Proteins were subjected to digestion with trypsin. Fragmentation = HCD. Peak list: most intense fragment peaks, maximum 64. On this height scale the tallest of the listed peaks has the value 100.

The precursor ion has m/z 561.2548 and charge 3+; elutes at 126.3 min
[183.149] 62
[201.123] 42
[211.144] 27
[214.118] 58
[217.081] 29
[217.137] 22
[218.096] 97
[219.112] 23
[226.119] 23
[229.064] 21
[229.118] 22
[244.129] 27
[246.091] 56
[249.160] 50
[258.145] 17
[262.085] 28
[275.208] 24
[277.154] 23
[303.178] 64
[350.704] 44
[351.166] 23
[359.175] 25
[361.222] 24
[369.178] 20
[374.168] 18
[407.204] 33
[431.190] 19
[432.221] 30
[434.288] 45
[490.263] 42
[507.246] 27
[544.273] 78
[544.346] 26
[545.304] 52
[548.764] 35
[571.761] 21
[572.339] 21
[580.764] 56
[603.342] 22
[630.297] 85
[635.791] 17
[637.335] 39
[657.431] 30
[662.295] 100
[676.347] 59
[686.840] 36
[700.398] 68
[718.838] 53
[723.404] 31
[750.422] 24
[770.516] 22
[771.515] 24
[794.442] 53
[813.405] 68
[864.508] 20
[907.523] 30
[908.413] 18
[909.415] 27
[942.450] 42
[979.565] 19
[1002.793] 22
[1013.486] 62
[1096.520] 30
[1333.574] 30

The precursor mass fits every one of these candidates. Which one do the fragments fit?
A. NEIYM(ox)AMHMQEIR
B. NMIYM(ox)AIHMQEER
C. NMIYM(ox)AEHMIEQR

Choose C, NMIYM(ox)AEHMIEQR. How many b and y ions match? 4 for A, 8 for B and 14 for C.

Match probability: 99%
Identified fragments: 303.178 -> y2; 432.221 -> y3; 545.304 -> y4; 676.347 -> y5; 813.405 -> y6; 407.204 -> y6^2; 942.450 -> y7; 1013.486 -> y8; 507.246 -> y8^2; 580.764 -> y9^2; 662.295 -> y10^2; 718.838 -> y11^2; 246.091 -> b2; 359.175 -> b3; 1096.520 -> y9-CH4SO; 548.764 -> y9-CH4SO^2; 571.761 -> y9-H2O^2; 630.297 -> y10-CH4SO^2; 686.840 -> y11-CH4SO^2; 229.064 -> b2-NH3; 218.096 -> a2